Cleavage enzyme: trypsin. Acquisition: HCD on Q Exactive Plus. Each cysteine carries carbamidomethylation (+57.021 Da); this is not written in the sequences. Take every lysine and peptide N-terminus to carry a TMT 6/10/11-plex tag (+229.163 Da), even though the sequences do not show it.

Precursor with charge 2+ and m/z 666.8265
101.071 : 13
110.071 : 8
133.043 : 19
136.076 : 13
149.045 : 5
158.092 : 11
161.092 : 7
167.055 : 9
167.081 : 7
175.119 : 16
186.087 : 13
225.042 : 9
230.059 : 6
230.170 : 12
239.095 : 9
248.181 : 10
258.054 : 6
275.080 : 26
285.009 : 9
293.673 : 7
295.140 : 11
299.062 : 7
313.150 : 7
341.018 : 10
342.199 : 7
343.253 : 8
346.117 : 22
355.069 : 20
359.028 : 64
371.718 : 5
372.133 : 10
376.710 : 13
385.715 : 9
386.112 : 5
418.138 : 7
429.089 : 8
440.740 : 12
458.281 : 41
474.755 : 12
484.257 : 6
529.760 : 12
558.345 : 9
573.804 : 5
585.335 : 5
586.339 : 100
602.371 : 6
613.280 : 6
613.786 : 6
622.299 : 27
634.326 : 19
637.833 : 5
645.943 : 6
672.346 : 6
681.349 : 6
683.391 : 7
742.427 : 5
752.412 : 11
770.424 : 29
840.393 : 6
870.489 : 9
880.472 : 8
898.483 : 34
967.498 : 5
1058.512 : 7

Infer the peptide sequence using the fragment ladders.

Precursor record: m/z 666.8265 | charge 2+ | neutral mass 1331.638 Da.

Here is the b series, read from the N-terminus and starting from a proton (1.007):
b1 343.253: +342.246 = L/I with the terminal +229.16
b2 458.281: +115.028 = D
b3 586.339: +128.058 = Q
b4 683.391: +97.052 = P
b5 770.424: +87.033 = S
b6 898.483: +128.059 = Q
b7 1058.512: +160.029 = C(+57.02)
Taking water and the last b ion from MH+ leaves 256.12 = maybe Q + Q

These steps get as far as LDQPSQC[gap 256.12], leaving the gaps open. Leu and Ile weigh the same, so both are written L.

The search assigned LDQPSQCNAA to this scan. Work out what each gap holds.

- NAA: calculated 256.117, observed 256.12
Its calculated mass is 1331.634 Da, and the precursor gives 1331.638.

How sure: 99%
Matched peaks:
immonium Q: 101.07
immonium C(cam): 133.04
y2: 161.09
cleaved tag: 230.17
internal QPS-H2O: 295.14
internal QPS: 313.15
b1: 343.25
internal CNA: 346.12
y4-NH3: 418.14
b2: 458.28
a3: 558.35
b3: 586.34
b4: 683.39
a5: 742.43
b5-H2O: 752.41
b5: 770.42
a6: 870.49
b6-H2O: 880.47
b6: 898.48
b7: 1058.51